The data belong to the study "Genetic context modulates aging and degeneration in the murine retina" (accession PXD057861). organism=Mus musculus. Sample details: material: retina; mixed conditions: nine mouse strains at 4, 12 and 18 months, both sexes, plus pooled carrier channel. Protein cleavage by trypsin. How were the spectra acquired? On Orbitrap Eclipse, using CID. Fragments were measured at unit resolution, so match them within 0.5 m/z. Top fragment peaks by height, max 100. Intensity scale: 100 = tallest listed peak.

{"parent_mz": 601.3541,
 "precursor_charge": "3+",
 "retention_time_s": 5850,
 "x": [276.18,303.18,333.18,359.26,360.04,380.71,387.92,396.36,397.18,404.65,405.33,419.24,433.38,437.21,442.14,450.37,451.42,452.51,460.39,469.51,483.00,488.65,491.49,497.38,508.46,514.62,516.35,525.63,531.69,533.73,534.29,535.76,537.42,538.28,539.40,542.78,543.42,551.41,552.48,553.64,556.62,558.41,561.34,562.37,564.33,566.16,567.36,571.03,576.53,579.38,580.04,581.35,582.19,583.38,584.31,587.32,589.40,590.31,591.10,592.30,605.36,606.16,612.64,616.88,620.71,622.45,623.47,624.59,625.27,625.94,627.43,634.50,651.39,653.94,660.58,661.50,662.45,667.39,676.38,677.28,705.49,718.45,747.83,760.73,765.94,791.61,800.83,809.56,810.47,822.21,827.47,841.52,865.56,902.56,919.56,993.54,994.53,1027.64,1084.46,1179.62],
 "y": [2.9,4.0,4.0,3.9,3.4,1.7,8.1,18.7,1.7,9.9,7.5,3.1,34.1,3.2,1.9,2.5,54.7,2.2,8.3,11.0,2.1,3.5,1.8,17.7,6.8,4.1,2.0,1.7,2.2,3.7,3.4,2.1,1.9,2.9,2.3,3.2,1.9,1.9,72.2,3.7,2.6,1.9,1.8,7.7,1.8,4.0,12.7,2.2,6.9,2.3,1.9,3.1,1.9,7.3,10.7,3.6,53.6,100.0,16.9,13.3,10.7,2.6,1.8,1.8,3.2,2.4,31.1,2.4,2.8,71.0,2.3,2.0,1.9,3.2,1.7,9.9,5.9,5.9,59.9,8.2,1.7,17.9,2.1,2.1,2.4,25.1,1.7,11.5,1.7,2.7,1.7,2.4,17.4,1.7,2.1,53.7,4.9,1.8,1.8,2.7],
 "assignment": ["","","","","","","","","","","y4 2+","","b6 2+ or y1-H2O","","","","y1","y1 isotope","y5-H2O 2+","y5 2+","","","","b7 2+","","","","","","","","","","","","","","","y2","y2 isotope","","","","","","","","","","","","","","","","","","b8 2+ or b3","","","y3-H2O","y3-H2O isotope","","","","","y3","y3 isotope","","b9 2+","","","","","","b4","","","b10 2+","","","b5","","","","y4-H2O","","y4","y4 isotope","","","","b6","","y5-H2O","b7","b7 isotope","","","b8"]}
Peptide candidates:
  (+304.21)-SVVAGFQWATK(+304.21): 99%
Chemical formula: C72[13C]14H134N16[15N]4O21
Calculated monoisotopic mass: 1801.0384 Da
Intensity explained: 65%
Source protein: Elongation factor 2 (Eef2, P58252)
Neutral mass: 1801.040 Da
Specificity: one end was not made by the enzyme